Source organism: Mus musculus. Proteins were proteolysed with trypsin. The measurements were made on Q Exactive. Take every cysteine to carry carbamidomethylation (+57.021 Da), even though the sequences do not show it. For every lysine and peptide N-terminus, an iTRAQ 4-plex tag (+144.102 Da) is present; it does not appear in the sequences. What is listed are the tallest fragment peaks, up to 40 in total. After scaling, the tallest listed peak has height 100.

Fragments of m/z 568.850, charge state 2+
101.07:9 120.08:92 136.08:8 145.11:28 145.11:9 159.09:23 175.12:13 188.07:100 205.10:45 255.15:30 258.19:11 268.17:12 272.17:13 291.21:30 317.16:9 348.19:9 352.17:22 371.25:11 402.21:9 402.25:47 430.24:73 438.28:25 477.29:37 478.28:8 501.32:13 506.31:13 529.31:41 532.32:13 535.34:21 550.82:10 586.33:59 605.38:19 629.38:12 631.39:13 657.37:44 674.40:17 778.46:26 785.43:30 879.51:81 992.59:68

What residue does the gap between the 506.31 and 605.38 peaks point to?
The match is valine (V): gap 99.07, residue mass 99.07.

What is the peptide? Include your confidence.
ITFVLFPR (99%)

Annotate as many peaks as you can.
- imm. F, 120.08
- tag ion, 145.11
- y1, 175.12
- y2-NH3, 255.15
- b1, 258.19
- y2, 272.17
- int. TFV, 348.19
- y3-NH3, 402.21
- b3, 506.31
- y4, 532.32
- b4, 605.38
- y5, 631.39
- y6, 778.46
- y7, 879.51

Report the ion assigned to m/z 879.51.
Identity of m/z 879.51: y7 - the last 7 residues (TFVLFPR), charge 1+.

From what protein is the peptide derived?
Actin-related protein 2/3 complex subunit 2 (Arpc2, Q9CVB6), residues 223 to 230.